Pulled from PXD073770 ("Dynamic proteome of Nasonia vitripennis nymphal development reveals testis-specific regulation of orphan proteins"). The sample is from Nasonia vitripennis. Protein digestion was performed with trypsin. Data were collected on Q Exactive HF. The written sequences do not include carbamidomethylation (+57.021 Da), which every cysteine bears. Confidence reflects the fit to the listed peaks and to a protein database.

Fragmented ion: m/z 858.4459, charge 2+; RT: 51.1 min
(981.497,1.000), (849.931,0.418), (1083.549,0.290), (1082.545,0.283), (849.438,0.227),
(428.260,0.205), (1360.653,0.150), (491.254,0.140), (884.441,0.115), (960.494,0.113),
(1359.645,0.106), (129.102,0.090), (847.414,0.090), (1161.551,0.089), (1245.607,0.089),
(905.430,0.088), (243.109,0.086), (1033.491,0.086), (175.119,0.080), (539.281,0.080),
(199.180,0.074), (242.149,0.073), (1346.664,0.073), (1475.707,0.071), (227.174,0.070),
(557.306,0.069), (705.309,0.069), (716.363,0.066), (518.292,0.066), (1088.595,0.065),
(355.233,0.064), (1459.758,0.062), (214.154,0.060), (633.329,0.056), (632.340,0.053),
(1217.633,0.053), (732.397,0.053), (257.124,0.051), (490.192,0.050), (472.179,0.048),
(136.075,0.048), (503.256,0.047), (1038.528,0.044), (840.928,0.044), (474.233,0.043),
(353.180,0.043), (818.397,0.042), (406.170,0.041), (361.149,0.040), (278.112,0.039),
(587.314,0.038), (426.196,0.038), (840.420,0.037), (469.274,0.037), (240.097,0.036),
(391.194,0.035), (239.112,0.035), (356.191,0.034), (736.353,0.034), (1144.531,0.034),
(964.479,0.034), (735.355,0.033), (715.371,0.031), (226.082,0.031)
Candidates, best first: {"QQIEEKLDVDLTER": 0.99}
Error: +2.0 ppm
Share of listed intensity explained: 31%
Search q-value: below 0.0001
Organism: Nasonia vitripennis
Order taken from the database: L11-E13
Labelled peaks:
| m/z | ion |
|---|---|
| 175.12 | y1 |
| 518.29 | y4 |
| 633.33 | y5 |
| 732.40 | y6 |
| 847.41 | y7 |
| 960.49 | y8 |
| 1088.60 | y9 |
| 1217.63 | y10 |
| 1346.66 | y11 |
| 1459.76 | y12 |
| 257.12 | b2 |
| 1083.55 | b9 |
| 715.37 | y6-NH3 |
| 239.11 | b2-H2O |
| 240.10 | b2-NH3 |
| 353.18 | b3-NH3 |
| 849.44 | p-H2O²⁺ |
| 849.93 | p-NH3²⁺ |
Another precursor seems to contribute: LLQNYTPPTEEPGVR, charge 2, m/z 857.44; its peaks: b2 227.17, b3 355.23, y4 428.26, b4 469.27, y5 557.31, b5 632.34, y8 884.44, y9 981.50, y10 1082.55, y11 1245.61, y12 1359.65